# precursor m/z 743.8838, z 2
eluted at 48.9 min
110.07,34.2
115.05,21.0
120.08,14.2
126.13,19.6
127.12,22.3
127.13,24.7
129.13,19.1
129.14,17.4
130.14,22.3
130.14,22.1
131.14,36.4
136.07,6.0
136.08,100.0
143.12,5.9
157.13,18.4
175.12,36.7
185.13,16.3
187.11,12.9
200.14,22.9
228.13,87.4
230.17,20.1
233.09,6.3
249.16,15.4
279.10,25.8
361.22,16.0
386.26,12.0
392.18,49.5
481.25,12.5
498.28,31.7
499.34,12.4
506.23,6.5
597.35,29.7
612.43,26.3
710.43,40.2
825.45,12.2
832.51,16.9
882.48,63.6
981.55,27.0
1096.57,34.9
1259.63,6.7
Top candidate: [Carbamyl]-ALYDVGDIVHSVR
Assignment confidence: confident, 99%
Chemical formula: C65H103N19O21
Calculated mass: 1485.7576 Da
Intensity explained: 65%
Taxon: Homo sapiens
Measured neutral mass: 1485.753 Da
Residues the ladder does not order: S11-V12
Marked peaks: y1 175.12, y3 361.22, y4 498.28, y5 597.35, y6 710.43, y7 825.45, y8 882.48, y9 981.55, y10 1096.57, y11 1259.63, b1 115.05, b2 228.13, b4 506.23, y4-NH3 481.25, a2 200.14, int. SV 187.11, int. YD 279.10, int. LYD 392.18, H immonium 110.07, Y immonium 136.08

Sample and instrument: Derived from Homo sapiens. Conditions of this sample: strain: U1810; material: lung cancer cell line cells; time: 32 h after transfection; method: TMT-10plex, HiRIEF, Q Exactive. Cleavage enzyme: trypsin. Fragmentation by HCD.